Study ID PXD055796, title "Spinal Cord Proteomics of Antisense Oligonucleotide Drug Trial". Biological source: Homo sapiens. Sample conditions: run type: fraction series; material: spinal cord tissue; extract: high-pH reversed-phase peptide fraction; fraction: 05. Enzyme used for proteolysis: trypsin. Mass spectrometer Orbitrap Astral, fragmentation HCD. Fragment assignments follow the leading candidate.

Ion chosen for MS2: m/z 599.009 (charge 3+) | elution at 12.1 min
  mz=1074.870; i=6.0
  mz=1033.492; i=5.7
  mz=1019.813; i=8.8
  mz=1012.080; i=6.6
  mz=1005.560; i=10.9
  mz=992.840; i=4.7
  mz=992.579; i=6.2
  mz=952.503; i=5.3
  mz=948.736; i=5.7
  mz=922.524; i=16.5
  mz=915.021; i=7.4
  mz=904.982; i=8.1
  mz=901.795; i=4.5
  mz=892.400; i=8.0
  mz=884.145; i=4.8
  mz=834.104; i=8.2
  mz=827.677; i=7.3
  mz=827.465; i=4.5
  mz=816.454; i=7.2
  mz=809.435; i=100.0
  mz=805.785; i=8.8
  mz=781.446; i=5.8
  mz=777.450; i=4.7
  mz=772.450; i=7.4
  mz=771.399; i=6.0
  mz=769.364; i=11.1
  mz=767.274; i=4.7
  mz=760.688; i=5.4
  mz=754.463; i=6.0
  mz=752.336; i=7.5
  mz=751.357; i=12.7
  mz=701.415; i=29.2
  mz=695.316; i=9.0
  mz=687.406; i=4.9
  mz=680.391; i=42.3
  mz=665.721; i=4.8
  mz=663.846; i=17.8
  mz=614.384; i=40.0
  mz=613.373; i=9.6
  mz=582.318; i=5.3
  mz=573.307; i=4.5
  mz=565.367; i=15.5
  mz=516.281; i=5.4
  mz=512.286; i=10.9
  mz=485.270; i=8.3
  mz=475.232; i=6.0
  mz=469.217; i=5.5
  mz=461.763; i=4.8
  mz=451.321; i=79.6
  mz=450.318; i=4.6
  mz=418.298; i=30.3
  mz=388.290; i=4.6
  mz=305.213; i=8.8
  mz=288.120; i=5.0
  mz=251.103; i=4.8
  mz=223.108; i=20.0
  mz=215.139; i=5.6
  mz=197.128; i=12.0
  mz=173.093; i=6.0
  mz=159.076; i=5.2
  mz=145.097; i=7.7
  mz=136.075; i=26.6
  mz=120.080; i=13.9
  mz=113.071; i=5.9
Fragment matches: y1 +K(tmtpro) = 451.321, y2 +Y = 614.384, y3 +S = 701.415, y4 +A = 772.450, b1 +(tmtpro)-L = 418.298, b2 +F = 565.367, b3 +D = 680.391, b4 +E = 809.435, b5 +L = 922.524, b6-H2O = 1005.560, a4 = 781.446, internal-TA-CO = 145.097, internal-AS = 159.076, internal-TA = 173.093, internal-LT-H2O = 197.128, internal-LT = 215.139, internal-SY-CO = 223.108, internal-SY = 251.103, immonium F = 120.080, immonium Y = 136.075, tag ion = 305.213
Peptide: (tmtpro)-LFDELTASYK(tmtpro)
Confidence: near certain, 99%
Modified residues: a TMTpro tag on the N-terminus and a TMTpro tag on K10
Molecular formula: C71[13C]14H133N13[15N]4O24
Calculated mass: 1794.0060 Da
Cleavages seen: 9 of 9
Protein match: Serine/threonine-protein phosphatase 2A 56 kDa regulatory subunit beta isoform (PPP2R5B, Q15173)
Position in protein: 435-444
Organism: Homo sapiens
Precursor neutral mass: 1794.005 Da